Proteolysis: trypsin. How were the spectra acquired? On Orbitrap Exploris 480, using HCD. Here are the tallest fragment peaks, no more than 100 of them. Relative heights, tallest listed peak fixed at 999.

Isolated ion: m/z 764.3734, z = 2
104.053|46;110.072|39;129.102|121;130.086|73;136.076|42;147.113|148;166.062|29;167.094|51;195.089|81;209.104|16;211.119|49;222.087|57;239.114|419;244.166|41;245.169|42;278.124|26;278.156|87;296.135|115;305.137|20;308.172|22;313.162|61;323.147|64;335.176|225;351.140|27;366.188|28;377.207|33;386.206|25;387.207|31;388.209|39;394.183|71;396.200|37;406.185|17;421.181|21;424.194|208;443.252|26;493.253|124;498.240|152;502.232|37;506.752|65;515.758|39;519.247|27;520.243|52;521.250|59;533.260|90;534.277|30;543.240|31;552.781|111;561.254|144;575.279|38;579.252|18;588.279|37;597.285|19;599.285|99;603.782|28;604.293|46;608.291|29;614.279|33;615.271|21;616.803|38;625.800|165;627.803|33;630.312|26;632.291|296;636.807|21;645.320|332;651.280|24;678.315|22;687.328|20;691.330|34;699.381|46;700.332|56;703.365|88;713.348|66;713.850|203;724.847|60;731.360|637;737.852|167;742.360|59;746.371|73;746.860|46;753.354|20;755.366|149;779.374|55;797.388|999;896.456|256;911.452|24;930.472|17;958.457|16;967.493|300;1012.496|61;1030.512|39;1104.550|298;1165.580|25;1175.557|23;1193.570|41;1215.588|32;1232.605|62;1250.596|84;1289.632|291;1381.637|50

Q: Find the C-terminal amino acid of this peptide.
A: Lysine, i.e. K.

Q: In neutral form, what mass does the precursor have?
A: The neutral mass is 1526.732 Da, from (m/z − 1.00728) × 2.

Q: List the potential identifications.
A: THGQHAVPTTYGMK (almost certain)

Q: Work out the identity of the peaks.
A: 147.113 [y1+], 278.156 [y2+], 335.176 [y3+], 498.240 [y4+], 599.285 [y5+], 700.332 [y6+], 797.388 [y7+], 896.456 [y8+], 967.493 [y9+], 1104.550 [y10+], 552.781 [y10++], 1232.605 [y11+], 616.803 [y11++], 1289.632 [y12+], 645.320 [y12++], 713.850 [y13++], 239.114 [b2+], 296.135 [b3+], 424.194 [b4+], 561.254 [b5+], 632.291 [b6+], 731.360 [b7+], 366.188 [b7++], 1030.512 [b10+], 515.758 [b10++], 1193.570 [b11+], 597.285 [b11++], 1250.596 [b12+], 625.800 [b12++], 1381.637 [b13+], 129.102 [y1-H2O+], 130.086 [y1-NH3+], 779.374 [y7-H2O+], 1215.588 [y11-NH3+], 608.291 [y11-NH3++], 636.807 [y12-NH3++], 278.124 [b3-H2O+], 406.185 [b4-H2O+], 543.240 [b5-H2O+], 614.279 [b6-H2O+], 615.271 [b6-NH3+], 713.348 [b7-H2O+], 911.452 [b9-H2O+], 1012.496 [b10-H2O+], 506.752 [b10-H2O++], 1175.557 [b11-H2O+], 588.279 [b11-H2O++], 211.119 [a2+], 396.200 [a4+], 533.260 [a5+], 604.293 [a6+], 703.365 [a7+], 1165.580 [a11+], 755.366 [precursor-H2O++], 167.094 [int(HG-CO)], 195.089 [int(HG)], 209.104 [int(HA)], 308.172 [int(HAV)], 323.147 [int(HGQ)], 394.183 [int(GQHA)], 520.243 [int(PTTYG)], 651.280 [int(PTTYGM)], 104.053 [imm(M)], 110.072 [imm(H)], 136.076 [imm(Y)]

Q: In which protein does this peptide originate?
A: Adenylosuccinate lyase (purB, Q6LYM0, Methanococcus maripaludis), residues 149 to 162.

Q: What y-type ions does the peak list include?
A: y1, y2, y3, y4, y5, y6, y7, y8, y9, y10, y11, y12 and y13.